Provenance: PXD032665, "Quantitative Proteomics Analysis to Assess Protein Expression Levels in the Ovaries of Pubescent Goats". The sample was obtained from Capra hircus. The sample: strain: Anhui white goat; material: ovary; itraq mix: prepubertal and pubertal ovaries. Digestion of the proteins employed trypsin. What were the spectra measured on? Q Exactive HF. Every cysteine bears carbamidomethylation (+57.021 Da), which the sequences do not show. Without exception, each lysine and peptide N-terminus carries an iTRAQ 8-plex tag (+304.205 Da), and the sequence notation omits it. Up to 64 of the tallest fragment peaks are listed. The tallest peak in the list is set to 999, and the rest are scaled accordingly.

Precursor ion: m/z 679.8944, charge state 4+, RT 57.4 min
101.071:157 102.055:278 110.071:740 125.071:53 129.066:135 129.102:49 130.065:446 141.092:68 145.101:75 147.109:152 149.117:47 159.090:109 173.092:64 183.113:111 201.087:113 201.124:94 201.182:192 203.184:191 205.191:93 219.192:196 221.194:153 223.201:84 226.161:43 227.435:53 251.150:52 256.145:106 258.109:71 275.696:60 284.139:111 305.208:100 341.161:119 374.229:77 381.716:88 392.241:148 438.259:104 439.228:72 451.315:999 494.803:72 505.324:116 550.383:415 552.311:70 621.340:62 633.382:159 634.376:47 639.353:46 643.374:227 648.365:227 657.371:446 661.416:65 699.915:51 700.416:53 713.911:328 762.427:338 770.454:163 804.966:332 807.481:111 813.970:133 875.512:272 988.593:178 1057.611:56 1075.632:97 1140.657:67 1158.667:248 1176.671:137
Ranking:
  SLQELLSTHLLSPWGAEVK - high
Mods: only the fixed ones | Chemical formula: C110[13C]14H202N30[15N]2O35 | Theoretical neutral mass: 2715.5421 Da | Mass error: +2.4 ppm | Intensity explained: 72% | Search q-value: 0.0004 | Precursor neutral mass: 2715.548 Da | Residues the ladder does not order: P13-W14, G15-E17
Peak annotations:
  101.071 immonium Q
  102.055 immonium E
  110.071 immonium H
  129.066 internal GA
  159.090 immonium W
  173.092 internal AE-CO
  183.113 internal LS-H2O
  201.087 internal AE
  201.124 internal LS
  226.161 y1²⁺
  251.150 internal HL
  256.145 internal PW-CO
  258.109 internal QE
  275.696 y2²⁺
  284.139 internal PW
  341.161 internal PWG
  392.241 b1
  439.228 internal LSTH
  451.315 y1
  505.324 b2
  550.383 y2
  633.382 b3
  648.365 b9-H2O²⁺
  657.371 b9²⁺
  661.416 y3-H2O
  713.911 b10²⁺
  762.427 b4
  770.454 b11²⁺
  804.966 b12-H2O²⁺
  807.481 y5
  813.970 b12²⁺
  875.512 b5
  988.593 b6
  1057.611 b7-H2O
  1075.632 b7
  1158.667 b8-H2O
  1176.671 b8